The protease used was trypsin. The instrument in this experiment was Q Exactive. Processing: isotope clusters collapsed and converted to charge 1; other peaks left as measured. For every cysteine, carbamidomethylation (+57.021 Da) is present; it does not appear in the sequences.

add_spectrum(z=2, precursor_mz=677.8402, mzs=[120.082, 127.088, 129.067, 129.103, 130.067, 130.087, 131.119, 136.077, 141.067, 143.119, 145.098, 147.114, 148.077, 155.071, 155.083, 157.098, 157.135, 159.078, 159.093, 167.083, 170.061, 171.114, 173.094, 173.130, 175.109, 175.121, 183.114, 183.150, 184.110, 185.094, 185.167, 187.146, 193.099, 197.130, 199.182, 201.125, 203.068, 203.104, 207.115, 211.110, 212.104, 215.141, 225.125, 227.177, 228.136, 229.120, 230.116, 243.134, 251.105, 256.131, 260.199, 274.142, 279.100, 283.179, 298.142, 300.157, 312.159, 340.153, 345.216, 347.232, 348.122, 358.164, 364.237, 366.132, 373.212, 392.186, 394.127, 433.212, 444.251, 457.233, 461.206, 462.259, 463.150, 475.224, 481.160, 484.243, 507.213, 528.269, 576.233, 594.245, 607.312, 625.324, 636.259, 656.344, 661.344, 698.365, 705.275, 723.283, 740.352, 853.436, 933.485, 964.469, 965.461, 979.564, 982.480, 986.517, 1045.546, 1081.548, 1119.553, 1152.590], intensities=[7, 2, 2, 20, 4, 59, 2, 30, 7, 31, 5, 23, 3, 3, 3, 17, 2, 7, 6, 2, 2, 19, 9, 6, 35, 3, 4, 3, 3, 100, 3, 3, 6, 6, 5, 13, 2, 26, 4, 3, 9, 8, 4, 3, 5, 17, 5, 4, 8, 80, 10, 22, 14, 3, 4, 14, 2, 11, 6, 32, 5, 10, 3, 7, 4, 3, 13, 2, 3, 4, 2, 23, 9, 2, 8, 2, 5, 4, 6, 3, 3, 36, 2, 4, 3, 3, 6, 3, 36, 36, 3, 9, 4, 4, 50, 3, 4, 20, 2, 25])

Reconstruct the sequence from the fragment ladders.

From precursor m/z 677.8402 and charge 2+, the neutral mass comes to 1353.666 Da.

y series, reading in from the C-terminus, initial value water plus a proton (19.018):
y1 147.114: +128.096 = K
y2 260.199: +113.085 = L/I
y3 347.232: +87.033 = S
y4 462.259: +115.027 = D
y5 625.324: +163.065 = Y
y6 740.352: +115.028 = D
y7 853.436: +113.084 = L/I
y8 982.480: +129.044 = E
y9 1081.548: +99.068 = V
y10 1152.590: +71.042 = A
Subtracting the last y ion from MH+: 202.08 = tentatively A + M, or T + T, order unknown

Stepping through the b ions from the N-terminus, beginning from a proton (1.007):
b2 203.104: +202.097 = tentatively A + M, or T + T, order unknown
b3 274.142: +71.038 = A
b4 373.212: +99.070 = V

The steps fix [202.097]AVELDYDSLK, where a mass stands for residues that they leave open. L stands for leucine or isoleucine, which have the same mass.

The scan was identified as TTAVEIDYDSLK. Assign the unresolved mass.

- TT: calculated 202.095, observed 202.097
The peptide's calculated mass is 1353.666 Da.

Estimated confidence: 0.99
Ions assigned: 129.103 is y_1-H2O, 130.087 is y_1-NH3, 136.077 is imm Y, 143.119 is int AV-CO, 145.098 is int TA-CO, 147.114 is y_1, 155.083 is int TA-H2O, 171.114 is int AV, 173.094 is int TA, 173.130 is int SL-CO, 175.109 is a_2, 183.114 is int SL-H2O, 185.094 is b_2-H2O, 201.125 is int SL, 203.068 is int DS, 203.104 is b_2, 211.110 is int VE-H2O, 215.141 is int EI-CO, 225.125 is int EI-H2O, 229.120 is int VE, 243.134 is int EI, 251.105 is int DY-CO, 256.131 is b_3-H2O, 260.199 is y_2, 274.142 is b_3, 279.100 is int DY, 300.157 is int AVE, 340.153 is int EID-H2O, 345.216 is a_4, 347.232 is y_3, 348.122 is int YDS-H2O, 358.164 is int EID, 366.132 is int YDS, 373.212 is b_4, 392.186 is int IDY, 394.127 is int DYD, 444.251 is y_4-H2O, 457.233 is int VEID, 462.259 is y_4, 481.160 is int DYDS, 484.243 is b_5-H2O, 507.213 is int IDYD, 607.312 is y_5-H2O, 625.324 is y_5, 740.352 is y_6, 853.436 is y_7, 964.469 is y_8-H2O, 965.461 is y_8-NH3, 982.480 is y_8, 1081.548 is y_9, 1152.590 is y_10